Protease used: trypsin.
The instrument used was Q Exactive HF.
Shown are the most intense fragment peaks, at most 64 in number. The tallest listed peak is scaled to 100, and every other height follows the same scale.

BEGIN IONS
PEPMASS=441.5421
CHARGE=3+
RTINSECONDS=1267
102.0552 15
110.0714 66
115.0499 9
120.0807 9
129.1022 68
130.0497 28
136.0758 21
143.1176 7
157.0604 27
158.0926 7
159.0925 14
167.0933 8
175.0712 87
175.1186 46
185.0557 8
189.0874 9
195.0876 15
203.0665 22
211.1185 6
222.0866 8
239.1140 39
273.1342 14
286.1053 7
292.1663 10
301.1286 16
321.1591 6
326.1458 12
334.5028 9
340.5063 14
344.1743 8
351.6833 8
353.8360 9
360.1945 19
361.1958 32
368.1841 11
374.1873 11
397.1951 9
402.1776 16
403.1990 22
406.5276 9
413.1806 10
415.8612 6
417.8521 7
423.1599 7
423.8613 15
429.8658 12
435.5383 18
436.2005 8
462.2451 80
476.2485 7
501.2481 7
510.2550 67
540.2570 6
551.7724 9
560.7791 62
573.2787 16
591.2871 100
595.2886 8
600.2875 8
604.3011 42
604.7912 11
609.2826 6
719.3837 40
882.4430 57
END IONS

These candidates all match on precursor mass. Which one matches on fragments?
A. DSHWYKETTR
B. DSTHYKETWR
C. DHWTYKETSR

B = DSTHYKETWR. Number of matched b and y ions: 4 for A, 11 for B and 2 for C.

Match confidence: very strong
Annotation: 102.0552 (immonium E), 110.0714 (immonium H), 136.0758 (immonium Y), 158.0926 (y1-NH3), 159.0925 (immonium W), 175.0712 (a2), 175.1186 (y1), 185.0557 (b2-H2O), 189.0874 (ST internal), 203.0665 (b2), 211.1185 (TH-CO internal), 239.1140 (TH internal), 273.1342 (HY-CO internal), 286.1053 (b3-H2O), 292.1663 (YK internal), 301.1286 (HY internal), 326.1458 (STH internal), 340.5063 (y7^3), 344.1743 (y2-NH3), 351.6833 (y5-NH3^2), 360.1945 (y5^2), 361.1958 (y2), 374.1873 (y8^3), 402.1776 (THY internal), 403.1990 (y9^3), 423.1599 (b4-H2O), 435.5383 (precursor-H2O^3), 462.2451 (y3), 501.2481 (y7-H2O^2), 510.2550 (y7^2), 551.7724 (y8-H2O^2), 560.7791 (y8^2), 573.2787 (y4-H2O), 591.2871 (y4), 595.2886 (y9-H2O^2), 604.3011 (y9^2), 719.3837 (y5), 882.4430 (y6)